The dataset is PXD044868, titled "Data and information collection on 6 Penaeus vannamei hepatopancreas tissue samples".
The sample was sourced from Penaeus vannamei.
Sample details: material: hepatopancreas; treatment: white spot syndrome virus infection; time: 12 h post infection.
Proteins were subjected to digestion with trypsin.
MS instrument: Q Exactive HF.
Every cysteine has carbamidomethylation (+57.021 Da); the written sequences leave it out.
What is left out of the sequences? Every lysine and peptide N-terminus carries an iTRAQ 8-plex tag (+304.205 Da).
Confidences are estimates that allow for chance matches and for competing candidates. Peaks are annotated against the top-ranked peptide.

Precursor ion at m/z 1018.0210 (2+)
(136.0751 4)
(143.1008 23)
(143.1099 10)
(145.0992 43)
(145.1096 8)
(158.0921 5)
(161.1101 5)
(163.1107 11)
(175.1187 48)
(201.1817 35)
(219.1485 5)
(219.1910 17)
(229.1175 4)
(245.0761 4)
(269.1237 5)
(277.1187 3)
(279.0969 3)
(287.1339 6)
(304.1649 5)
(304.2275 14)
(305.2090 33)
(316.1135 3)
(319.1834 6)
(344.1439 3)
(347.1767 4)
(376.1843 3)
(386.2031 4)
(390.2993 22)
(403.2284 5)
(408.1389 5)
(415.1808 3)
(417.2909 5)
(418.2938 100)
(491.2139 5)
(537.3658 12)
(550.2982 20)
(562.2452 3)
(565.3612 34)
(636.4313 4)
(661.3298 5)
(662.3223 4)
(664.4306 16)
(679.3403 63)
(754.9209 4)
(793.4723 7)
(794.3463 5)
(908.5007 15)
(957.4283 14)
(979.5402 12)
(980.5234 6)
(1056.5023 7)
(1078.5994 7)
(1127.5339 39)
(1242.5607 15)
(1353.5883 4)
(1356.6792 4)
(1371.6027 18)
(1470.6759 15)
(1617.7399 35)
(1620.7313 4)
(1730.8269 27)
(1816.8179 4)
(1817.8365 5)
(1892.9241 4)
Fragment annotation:
- 175.1187: y1
- 304.1649: y2
- 403.2284: y3
- 550.2982: y4
- 679.3403: y5
- 957.4283: y7
- 1056.5023: y8
- 1127.5339: y9
- 1242.5607: y10
- 1371.6027: y11
- 1470.6759: y12
- 1617.7399: y13
- 418.2938: b1
- 565.3612: b2
- 664.4306: b3
- 793.4723: b4
- 908.5007: b5
- 979.5402: b6
- 1078.5994: b7
- 1356.6792: b9
- 158.0921: y1-NH3
- 287.1339: y2-NH3
- 386.2031: y3-NH3
- 661.3298: y5-H2O
- 1353.5883: y11-H2O
- 390.2993: a1
- 537.3658: a2
- 636.4313: a3
- 229.1175: internal VE
- 245.0761: internal ED
- 277.1187: internal EF
- 279.0969: internal YD
- 316.1135: internal EDA
- 344.1439: internal VED
- 376.1843: internal FVE
- 408.1389: internal YDE
- 415.1808: internal VEDA
- 491.2139: internal FVED
- 136.0751: imm. Y
Hits:
  IFVEDAVYDEFVER 99%
PTMs: only the fixed ones
Monoisotopic mass: 2034.0253 Da
Precursor error: +1.1 ppm
Bonds covered: 12 of 13
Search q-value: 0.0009
Protein match: Aldehyde dehydrogenase domain-containing protein (C7M84_011281, A0A423T1K3)
Protein positions: 331-344
Order not shown by the fragments: Y8-D9